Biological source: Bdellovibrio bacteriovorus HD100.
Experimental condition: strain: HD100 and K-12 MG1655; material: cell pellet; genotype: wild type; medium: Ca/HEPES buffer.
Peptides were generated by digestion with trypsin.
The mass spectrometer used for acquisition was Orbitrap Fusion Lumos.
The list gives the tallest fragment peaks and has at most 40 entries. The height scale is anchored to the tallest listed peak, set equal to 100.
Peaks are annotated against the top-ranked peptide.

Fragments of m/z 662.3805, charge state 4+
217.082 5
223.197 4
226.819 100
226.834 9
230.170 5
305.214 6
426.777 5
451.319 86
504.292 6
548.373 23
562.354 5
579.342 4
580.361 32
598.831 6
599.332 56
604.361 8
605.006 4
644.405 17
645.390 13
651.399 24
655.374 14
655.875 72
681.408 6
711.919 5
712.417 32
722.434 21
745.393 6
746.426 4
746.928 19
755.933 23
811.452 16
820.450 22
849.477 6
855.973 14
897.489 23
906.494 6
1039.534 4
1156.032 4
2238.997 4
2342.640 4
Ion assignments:
y1: 451.319
y2: 580.361
y3: 651.399
y4: 722.434
b2++: 426.777
b5++: 599.332
b6++: 655.875
b7++: 712.417
b8++: 755.933
b9++: 820.450
b10++: 855.973
b11++: 906.494
y2-H2O: 562.354
b8-H2O++: 746.928
b9-H2O++: 811.452
b11-H2O++: 897.489
int. DT: 217.082
tag ion: 305.214
Potential peptides:
1) [+304.2071]-K[+304.2071]DTEDIISEATLAAEK[+304.2071] 0.99
Elemental formula: C97[13C]21H199N21[15N]6O39
Mass error: -0.6 ppm
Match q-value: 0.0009
Protein: Large Ala/Glu-rich protein (Bd1169, Q6MNR9)
Protein's organism: Bdellovibrio bacteriovorus
Residues the ladder does not order: K1-D2, T3-D5